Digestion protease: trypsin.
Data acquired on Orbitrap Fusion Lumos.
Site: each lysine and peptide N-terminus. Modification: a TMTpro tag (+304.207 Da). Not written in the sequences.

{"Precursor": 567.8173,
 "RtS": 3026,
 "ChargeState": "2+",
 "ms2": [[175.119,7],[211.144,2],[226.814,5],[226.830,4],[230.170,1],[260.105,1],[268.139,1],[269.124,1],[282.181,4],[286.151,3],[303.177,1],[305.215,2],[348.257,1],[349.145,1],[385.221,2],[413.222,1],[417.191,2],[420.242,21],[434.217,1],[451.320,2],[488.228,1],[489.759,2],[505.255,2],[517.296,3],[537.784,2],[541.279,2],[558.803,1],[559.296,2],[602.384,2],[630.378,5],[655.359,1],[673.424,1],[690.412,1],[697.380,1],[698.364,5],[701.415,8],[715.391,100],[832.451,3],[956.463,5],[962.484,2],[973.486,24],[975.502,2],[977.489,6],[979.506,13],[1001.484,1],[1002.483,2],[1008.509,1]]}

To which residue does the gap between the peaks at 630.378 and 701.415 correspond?
A residue mass of 71.037, that of alanine (A), matches the observed gap of 71.037.

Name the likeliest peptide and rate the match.
DPLAMQR
Confidence in the match: 0.99

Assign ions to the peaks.
y1: 175.119
int. PL: 211.144
int. MQ: 260.105
int. PLA: 282.181
y2-NH3: 286.151
y2: 303.177
cleaved tag: 305.215
int. PLAM: 413.222
y3-NH3: 417.191
b1: 420.242
y3: 434.217
y4-NH3: 488.228
y4: 505.255
b2: 517.296
int. PLAMQ: 541.279
a3: 602.384
b3: 630.378
a4: 673.424
y6-NH3: 698.364
b4: 701.415
y6: 715.391
b5: 832.451

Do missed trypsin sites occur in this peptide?
No, none.

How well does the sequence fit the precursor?
The theoretical value, m/z 567.8167, yields a relative error of +1.1 ppm.